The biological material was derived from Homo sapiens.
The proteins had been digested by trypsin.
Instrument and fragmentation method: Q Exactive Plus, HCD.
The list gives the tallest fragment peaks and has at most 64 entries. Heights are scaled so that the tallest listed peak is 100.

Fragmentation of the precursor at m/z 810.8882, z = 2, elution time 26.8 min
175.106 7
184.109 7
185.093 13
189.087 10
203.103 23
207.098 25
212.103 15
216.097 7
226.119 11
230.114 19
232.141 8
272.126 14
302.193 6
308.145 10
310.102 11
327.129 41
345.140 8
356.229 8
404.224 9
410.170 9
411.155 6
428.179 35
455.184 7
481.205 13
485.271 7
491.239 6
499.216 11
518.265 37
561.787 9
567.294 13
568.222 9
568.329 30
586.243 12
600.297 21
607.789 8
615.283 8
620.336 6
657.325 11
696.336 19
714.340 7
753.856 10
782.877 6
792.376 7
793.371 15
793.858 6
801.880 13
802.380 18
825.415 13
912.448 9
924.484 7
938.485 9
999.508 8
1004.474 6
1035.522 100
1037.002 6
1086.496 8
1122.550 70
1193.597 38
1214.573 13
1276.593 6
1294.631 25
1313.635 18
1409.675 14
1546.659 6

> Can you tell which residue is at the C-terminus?
Serine (S).

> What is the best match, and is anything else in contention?
K[GG]LEDPQSSSQVTTS
Confidence: 99%

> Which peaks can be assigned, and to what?
y2-H2O+ 189.087 | y2+ 207.098 | y3+ 308.145 | b2+ 356.229 | internal DPQS 428.179 | b3+ 485.271 | b8-H2O++ 491.239 | b4+ 600.297 | b10++ 607.789 | b11++ 657.325 | prec-H2O++ 801.880 | prec-NH3++ 802.380 | b6+ 825.415 | b7+ 912.448 | b9+ 1086.496 | b10+ 1214.573 | b11+ 1313.635